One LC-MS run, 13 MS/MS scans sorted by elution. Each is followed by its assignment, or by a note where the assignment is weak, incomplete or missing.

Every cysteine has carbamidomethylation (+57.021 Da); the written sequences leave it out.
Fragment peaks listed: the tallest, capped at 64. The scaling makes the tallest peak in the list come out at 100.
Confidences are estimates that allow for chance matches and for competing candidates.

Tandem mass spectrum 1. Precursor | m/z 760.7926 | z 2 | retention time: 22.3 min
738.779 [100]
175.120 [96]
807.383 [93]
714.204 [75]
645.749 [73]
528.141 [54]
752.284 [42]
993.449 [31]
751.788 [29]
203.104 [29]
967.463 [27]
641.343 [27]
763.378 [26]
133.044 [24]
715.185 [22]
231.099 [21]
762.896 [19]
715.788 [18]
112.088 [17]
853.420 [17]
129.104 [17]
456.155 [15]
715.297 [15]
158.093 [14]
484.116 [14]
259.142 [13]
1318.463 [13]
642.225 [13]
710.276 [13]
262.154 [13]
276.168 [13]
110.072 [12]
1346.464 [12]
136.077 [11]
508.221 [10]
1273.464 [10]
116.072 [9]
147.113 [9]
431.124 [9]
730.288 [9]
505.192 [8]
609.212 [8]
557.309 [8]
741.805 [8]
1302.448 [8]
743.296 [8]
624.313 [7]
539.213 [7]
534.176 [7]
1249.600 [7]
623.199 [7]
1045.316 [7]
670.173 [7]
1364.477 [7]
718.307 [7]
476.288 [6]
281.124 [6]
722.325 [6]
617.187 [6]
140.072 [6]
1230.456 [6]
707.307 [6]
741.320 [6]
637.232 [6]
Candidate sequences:
1) TECDADGNCTVTR and a sodium ion in place of a proton (+21.982 Da), position not fixed by the fragments [highly likely]
Protein: Mitochondrial peculiar membrane protein 1 (CAALFM_CR03120WA, A0A1D8PSE0)
Peak labels:
112.088 R-NH3 immonium
133.044 C(cam) immonium
158.093 y1-NH3
175.120 y1
203.104 a2
231.099 b2
259.142 y2-NH3
276.168 y2
476.288 y4
484.116 internal CD(na)AD
528.141 b4
637.232 y11-NH3 2+
645.749 y11 2+
710.276 y12 2+
714.204 b6
751.788 parent-H2O 2+
752.284 parent-NH3 2+
807.383 y7
993.449 y9
1273.464 y11-NH3
1346.464 b12

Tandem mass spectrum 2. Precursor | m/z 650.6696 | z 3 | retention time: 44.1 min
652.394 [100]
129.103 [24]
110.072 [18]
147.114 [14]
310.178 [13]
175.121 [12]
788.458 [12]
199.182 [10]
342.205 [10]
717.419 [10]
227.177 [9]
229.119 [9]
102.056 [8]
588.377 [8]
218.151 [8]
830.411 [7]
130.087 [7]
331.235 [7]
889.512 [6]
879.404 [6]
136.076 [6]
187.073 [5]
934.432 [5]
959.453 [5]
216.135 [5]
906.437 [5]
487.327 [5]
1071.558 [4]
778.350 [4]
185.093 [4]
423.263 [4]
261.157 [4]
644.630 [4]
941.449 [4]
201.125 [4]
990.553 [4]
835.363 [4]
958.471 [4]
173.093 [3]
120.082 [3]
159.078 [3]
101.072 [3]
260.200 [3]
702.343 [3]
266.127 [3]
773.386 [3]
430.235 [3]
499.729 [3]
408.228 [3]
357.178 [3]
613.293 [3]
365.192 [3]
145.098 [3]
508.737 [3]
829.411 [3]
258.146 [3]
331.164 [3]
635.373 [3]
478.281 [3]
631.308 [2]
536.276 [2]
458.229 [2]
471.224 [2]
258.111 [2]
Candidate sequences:
1) SKDVNSAAGETTAETGVIAK selected as M+1 [almost certain]
Share of listed intensity explained: 36%; Protein: Slk19p (KER1, Q5ADT0)
Peak labels:
102.056 E immonium
129.103 y1-H2O
130.087 y1-NH3
147.114 y1
201.125 y2-NH3
216.135 b2
218.151 y2
258.111 internal AGE
258.146 internal TGV
331.164 b3
331.235 y3
430.235 b4
471.224 b10-H2O 2+
487.327 y5
588.377 y6
613.293 b6-H2O
631.308 b6
702.343 b7
717.419 y7
773.386 b8
788.458 y8
830.411 b9
889.512 y9
941.449 b10-H2O
959.453 b10
990.553 y10

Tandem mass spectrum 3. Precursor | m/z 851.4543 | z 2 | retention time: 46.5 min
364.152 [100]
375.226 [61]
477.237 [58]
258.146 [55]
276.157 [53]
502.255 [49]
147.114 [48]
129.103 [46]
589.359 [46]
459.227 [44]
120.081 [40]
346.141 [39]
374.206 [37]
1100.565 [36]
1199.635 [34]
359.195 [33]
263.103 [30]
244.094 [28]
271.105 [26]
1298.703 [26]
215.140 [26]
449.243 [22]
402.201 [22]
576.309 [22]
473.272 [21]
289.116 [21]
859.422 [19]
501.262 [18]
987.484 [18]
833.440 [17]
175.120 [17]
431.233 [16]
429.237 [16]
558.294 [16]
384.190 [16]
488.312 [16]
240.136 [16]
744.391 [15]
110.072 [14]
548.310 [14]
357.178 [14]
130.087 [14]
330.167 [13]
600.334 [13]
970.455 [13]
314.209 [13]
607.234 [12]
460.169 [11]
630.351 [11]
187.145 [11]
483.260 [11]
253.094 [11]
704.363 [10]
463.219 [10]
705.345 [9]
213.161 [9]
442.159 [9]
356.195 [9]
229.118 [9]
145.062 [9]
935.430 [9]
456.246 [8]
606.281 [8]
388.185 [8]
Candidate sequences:
1) GSSGIVVLQDNKPEEK selected as M+2 [almost certain]
Share of listed intensity explained: 41%; Protein: 26S proteasome regulatory subunit RPN2 (RPN2, Q5A3L0)
Peak labels:
129.103 y1-H2O
130.087 y1-NH3
145.062 b2
147.114 y1
258.146 y2-H2O
271.105 b4-H2O
276.157 y2
289.116 b4
357.178 internal LQD
374.206 a5
384.190 b5-H2O
402.201 b5
456.246 internal VLQD
483.260 b6-H2O
502.255 y4
600.334 b7
630.351 y5
704.363 b14-NH3 2+
744.391 y6
859.422 y7
970.455 y8-NH3
987.484 y8
1100.565 y9
1199.635 y10
1298.703 y11

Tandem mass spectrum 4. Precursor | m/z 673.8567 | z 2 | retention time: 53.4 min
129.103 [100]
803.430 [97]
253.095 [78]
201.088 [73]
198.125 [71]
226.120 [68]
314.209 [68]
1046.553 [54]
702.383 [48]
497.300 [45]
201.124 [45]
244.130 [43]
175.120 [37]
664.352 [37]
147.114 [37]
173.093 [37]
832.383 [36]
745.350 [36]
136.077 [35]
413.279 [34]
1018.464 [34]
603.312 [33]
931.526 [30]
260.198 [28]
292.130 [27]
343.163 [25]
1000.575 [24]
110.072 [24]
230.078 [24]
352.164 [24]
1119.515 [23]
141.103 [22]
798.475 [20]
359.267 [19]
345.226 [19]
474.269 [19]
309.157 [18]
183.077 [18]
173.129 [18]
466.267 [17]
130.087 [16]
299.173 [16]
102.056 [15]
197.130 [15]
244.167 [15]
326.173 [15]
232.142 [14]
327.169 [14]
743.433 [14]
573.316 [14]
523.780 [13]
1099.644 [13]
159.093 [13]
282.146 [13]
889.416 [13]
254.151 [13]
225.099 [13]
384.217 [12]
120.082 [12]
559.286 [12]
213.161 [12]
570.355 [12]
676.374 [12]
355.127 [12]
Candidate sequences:
1) EAVDKTVEELGR selected as M+1 [almost certain]
Share of listed intensity explained: 31%; Protein: 2,4-dienoyl-CoA reductase [(3E)-enoyl-CoA-producing] (CAALFM_C102270CA, A0A1D8PCP4)
Peak labels:
102.056 a1
173.093 a2
175.120 y1
183.077 b2-H2O
201.088 b2
232.142 y2
282.146 b3-H2O
345.226 y3
466.267 y8 2+
474.269 y4
523.780 y9 2+
573.316 y10 2+
603.312 y5
664.352 parent-H2O 2+
702.383 y6
803.430 y7
931.526 y8
1046.553 y9

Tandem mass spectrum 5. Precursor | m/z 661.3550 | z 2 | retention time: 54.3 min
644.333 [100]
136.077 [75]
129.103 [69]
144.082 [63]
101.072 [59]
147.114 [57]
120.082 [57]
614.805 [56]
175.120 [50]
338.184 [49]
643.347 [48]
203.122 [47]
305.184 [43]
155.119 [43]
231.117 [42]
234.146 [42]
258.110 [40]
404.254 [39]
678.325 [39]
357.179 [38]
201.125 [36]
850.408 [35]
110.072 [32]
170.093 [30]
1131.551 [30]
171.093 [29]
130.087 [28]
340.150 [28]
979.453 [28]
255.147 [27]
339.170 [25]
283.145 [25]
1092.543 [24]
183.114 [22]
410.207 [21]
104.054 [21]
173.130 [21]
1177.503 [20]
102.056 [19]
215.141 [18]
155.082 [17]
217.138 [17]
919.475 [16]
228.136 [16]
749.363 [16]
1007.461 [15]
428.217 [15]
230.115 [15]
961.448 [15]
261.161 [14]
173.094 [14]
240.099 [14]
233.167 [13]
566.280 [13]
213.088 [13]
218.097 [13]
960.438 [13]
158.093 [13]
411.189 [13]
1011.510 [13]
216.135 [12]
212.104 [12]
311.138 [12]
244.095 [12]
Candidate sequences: unassigned

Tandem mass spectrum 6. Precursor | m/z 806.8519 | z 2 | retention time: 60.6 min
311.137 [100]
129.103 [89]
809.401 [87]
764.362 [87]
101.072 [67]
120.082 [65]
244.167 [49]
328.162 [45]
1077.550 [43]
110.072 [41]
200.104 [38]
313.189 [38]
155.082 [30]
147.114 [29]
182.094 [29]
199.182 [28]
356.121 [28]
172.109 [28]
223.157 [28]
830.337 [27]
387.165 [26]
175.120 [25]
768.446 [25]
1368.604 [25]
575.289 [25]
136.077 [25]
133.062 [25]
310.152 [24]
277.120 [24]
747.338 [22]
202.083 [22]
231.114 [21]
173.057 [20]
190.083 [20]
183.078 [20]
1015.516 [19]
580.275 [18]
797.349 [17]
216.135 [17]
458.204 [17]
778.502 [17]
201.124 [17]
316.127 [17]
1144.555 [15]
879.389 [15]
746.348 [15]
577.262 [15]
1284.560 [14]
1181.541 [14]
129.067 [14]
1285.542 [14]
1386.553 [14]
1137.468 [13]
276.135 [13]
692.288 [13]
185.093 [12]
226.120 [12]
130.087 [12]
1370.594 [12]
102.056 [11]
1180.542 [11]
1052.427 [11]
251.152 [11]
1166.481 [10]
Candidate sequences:
1) QAQFEEDPSKFDGN selected as M+1 [almost certain]
Share of listed intensity explained: 49%; Protein: Mitochondrial 37S ribosomal protein RSM22 (RSM22, Q5A2C7)
Peak labels:
101.072 a1
102.056 E immonium
120.082 F immonium
133.062 y1
172.109 a2
173.057 y2-NH3
182.094 b2-H2O
183.078 b2-NH3
185.093 internal PS
190.083 y2
200.104 b2
216.135 internal SK
276.135 internal QF
277.120 internal FE
310.152 b3-H2O
311.137 b3-NH3
313.189 internal PSK
328.162 b3
458.204 b4-NH3
575.289 internal PSKFD
580.275 y5
746.348 y7-H2O
747.338 y7-NH3
764.362 y7
797.349 parent-H2O 2+
830.337 b7-H2O
879.389 y8
1137.468 y10

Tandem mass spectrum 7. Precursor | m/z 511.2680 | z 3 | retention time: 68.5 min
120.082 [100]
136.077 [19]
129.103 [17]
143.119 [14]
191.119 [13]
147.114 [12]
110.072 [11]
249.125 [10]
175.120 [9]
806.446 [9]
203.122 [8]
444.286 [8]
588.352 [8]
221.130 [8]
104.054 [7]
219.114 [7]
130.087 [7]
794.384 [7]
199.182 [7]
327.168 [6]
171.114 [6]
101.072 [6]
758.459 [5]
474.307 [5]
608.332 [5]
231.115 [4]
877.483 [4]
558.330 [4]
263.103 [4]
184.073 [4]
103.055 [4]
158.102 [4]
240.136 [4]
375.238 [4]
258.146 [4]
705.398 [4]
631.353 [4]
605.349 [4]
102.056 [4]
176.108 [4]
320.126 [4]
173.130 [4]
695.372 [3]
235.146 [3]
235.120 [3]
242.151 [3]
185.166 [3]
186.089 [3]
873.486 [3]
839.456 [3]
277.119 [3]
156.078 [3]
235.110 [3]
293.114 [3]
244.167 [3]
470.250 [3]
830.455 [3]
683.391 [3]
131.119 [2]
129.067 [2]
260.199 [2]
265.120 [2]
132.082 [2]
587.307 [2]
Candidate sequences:
1) FEPHQSSLMVSIR selected as M+1 [about even]
Peak labels:
101.072 Q immonium
102.056 E immonium
104.054 M immonium
110.072 H immonium
120.082 F immonium
175.120 y1
249.125 a2
277.119 b2
375.238 y3
474.307 y4
605.349 y5

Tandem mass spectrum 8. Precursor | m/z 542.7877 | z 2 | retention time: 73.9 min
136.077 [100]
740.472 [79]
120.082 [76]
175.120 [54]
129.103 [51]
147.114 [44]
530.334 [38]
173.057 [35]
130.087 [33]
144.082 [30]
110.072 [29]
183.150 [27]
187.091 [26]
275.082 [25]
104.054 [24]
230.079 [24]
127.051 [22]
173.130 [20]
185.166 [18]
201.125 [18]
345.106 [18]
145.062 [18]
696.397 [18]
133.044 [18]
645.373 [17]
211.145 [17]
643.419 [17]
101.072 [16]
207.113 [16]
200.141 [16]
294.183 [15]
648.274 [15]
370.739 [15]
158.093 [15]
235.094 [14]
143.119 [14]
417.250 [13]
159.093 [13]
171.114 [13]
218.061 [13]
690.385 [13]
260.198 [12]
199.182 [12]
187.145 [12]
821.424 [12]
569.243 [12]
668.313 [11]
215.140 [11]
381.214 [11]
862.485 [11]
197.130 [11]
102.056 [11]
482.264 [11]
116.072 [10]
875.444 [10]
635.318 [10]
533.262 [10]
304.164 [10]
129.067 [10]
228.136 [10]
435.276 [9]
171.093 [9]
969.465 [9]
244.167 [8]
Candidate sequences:
1) N(deam)GGDPILIER [almost certain]
Share of listed intensity explained: 26%; Protein: SURF1-like protein (SHY1, Q5APC5)
Peak labels:
102.056 E immonium
145.062 a2
158.093 y1-NH3
173.057 b2
175.120 y1
230.079 b3
304.164 y2
345.106 b4
370.739 y6 2+
417.250 y3
530.334 y4
643.419 y5
740.472 y6

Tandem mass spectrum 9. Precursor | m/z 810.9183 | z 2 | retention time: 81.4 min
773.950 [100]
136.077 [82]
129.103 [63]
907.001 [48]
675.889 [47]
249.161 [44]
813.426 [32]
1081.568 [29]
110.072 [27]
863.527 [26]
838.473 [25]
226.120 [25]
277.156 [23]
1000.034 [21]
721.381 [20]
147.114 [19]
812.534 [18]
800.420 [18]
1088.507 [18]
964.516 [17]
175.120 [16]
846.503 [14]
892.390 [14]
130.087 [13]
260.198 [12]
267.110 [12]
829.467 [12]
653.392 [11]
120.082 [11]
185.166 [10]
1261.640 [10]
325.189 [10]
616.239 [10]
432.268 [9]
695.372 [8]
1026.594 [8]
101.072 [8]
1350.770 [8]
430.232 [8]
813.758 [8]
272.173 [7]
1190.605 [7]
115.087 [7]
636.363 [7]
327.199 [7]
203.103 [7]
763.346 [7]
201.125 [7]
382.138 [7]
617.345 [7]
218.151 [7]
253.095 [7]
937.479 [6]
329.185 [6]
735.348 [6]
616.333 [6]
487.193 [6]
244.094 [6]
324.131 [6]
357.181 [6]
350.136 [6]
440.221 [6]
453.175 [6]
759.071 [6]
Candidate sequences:
1) TEKAEEMLALEDIK selected as M+1 [highly likely]
Share of listed intensity explained: 14%; Protein: ATP synthase complex assembly protein (CAALFM_C102290CA, A0A1D8PCP8)
Peak labels:
129.103 y1-H2O
130.087 y1-NH3
147.114 y1
203.103 a2
260.198 y2
430.232 b4
695.372 y12 2+
1190.605 y10
1261.640 y11

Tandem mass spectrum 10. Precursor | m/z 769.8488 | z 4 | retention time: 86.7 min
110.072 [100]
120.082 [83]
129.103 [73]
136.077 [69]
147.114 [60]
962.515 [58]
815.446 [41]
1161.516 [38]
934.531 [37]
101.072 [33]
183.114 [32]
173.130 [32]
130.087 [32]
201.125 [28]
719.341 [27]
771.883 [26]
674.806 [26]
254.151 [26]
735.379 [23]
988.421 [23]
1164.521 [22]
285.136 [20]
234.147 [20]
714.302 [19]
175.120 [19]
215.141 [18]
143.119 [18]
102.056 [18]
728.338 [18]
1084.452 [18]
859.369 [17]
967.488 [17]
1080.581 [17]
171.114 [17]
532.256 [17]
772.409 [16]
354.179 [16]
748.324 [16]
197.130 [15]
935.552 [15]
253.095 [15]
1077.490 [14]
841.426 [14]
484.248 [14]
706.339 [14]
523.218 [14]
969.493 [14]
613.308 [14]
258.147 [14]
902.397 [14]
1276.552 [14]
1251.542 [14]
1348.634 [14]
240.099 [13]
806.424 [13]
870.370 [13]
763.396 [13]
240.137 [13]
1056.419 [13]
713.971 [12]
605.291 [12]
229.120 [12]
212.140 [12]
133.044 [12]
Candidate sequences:
1) ISAVEGLTHPYMEAYHDPTDEPVCESK selected as M+1 [highly likely]
Share of listed intensity explained: 44%; Protein: Mitogen-activated protein kinase HOG1 (HOG1, Q92207)
Peak labels:
102.056 E immonium
110.072 H immonium
129.103 y1-H2O
130.087 y1-NH3
133.044 C(cam) immonium
136.077 Y immonium
147.114 y1
173.130 a2
183.114 b2-H2O
201.125 b2
234.147 y2
240.137 internal SAV-H2O
254.151 b3-H2O
258.147 internal SAV
523.218 y4
719.341 y6
859.369 y22 3+
902.397 y23 3+
1084.452 y18 2+
1161.516 y10
1251.542 y21-NH3 2+
1276.552 y11

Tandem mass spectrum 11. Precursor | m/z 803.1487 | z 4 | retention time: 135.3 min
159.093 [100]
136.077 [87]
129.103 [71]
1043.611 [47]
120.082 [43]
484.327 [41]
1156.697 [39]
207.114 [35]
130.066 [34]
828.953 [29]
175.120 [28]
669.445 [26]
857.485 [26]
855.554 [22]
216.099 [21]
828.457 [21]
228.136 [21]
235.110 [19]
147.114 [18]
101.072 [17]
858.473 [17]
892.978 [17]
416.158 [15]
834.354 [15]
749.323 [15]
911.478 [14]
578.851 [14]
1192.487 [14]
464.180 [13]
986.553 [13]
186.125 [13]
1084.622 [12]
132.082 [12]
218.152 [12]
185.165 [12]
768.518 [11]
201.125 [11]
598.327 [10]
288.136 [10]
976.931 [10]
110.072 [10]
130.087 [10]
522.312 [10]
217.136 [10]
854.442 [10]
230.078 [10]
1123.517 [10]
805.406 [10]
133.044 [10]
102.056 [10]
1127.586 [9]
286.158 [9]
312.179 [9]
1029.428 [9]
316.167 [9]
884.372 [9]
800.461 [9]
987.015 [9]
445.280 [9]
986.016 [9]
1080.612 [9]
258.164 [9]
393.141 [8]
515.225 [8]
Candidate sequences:
1) AYNDWVVQCTWEGDNNVLGMSVGKPIVR selected as M+2 [highly likely]
Share of listed intensity explained: 58%; Protein: Acyl-coenzyme A oxidase (POX1-3, Q5AJD9)
Peak labels:
101.072 Q immonium
102.056 E immonium
133.044 C(cam) immonium
136.077 Y immonium
159.093 W immonium
175.120 y1
186.125 internal GK
207.114 a2
228.136 internal VQ
230.078 internal ND
235.110 b2
258.164 internal WV-CO
286.158 internal WV
288.136 internal TW
393.141 internal YND
416.158 internal NDW
464.180 b4
484.327 y4
522.312 y10 2+
578.851 y11 2+
669.445 y6
749.323 b6
768.518 y7
828.457 y16 2+
828.953 y16 2+ iso1
855.554 y8
892.978 y17 2+
986.016 y18 2+
1043.611 y10
1156.697 y11

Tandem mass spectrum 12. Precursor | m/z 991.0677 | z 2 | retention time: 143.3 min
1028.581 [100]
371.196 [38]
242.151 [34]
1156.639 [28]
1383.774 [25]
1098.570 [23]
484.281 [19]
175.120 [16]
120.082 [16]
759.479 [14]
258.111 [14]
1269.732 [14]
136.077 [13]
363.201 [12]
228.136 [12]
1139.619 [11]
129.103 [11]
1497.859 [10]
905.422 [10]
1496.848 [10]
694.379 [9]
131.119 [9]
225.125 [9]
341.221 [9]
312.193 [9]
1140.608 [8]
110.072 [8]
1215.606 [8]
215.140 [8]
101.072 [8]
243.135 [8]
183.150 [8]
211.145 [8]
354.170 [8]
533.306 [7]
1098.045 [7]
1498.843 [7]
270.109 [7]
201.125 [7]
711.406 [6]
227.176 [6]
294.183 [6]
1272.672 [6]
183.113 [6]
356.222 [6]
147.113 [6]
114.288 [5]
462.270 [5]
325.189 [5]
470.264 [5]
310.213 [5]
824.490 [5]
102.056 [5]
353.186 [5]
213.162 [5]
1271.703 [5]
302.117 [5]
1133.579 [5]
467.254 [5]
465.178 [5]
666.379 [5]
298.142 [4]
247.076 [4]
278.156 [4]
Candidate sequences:
1) LQELLNLQPGDILAVSTR selected as M+1 [almost certain]
Share of listed intensity explained: 67%; Protein: Aspartate--tRNA ligase (CAALFM_C104030WA, A0A1D8PD81)
Peak labels:
101.072 Q immonium
102.056 E immonium
175.120 y1
215.140 internal EL-CO
225.125 b2-NH3
227.176 internal LL
228.136 internal LN
242.151 b2
243.135 internal EL
258.111 internal QE
270.109 internal PGD
341.221 internal LLN
353.186 b3-H2O
354.170 b3-NH3
356.222 internal ELL
363.201 y3
371.196 b3
462.270 y4
467.254 b4-NH3
470.264 internal ELLN
484.281 b4
533.306 y5
694.379 b6-NH3
711.406 b6
759.479 y7
824.490 b7
1028.581 y10
1139.619 y11-NH3
1156.639 y11
1269.732 y12
1383.774 y13
1496.848 y14
1497.859 y14 iso1

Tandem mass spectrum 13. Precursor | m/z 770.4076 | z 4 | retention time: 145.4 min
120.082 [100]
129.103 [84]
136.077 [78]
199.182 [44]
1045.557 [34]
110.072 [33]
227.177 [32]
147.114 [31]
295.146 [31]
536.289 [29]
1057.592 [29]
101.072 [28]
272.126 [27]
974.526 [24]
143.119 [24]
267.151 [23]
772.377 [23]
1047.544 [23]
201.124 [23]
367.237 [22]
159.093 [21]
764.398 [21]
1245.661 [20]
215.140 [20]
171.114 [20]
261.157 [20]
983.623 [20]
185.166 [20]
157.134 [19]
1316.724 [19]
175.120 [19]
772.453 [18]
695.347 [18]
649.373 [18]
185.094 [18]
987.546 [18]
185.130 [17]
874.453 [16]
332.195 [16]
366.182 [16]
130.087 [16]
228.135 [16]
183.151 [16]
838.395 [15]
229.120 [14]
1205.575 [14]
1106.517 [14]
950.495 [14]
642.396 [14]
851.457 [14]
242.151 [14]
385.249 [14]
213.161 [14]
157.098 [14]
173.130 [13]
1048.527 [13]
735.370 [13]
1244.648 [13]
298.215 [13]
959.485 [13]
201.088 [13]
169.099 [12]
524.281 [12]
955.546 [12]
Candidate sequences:
1) IKPLGSGSDYTVYLDHLGIPSVDLGFAGGK selected as M+2 [highly likely]
Share of listed intensity explained: 35%; Protein: Zinc metalloprotease (VPS70, A0A1D8PQI1)
Peak labels:
110.072 H immonium
120.082 F immonium
129.103 y1-H2O
130.087 y1-NH3
136.077 Y immonium
147.114 y1
261.157 y3
332.195 y4
366.182 internal LDH
524.281 y11 2+
536.289 y6
649.373 y7
764.398 y8
950.495 y10
1047.544 y11

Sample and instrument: Sample organism: Candida albicans. The proteins underwent trypsin digestion. Fragmentation by HCD; spectra measured on LTQ Orbitrap Elite.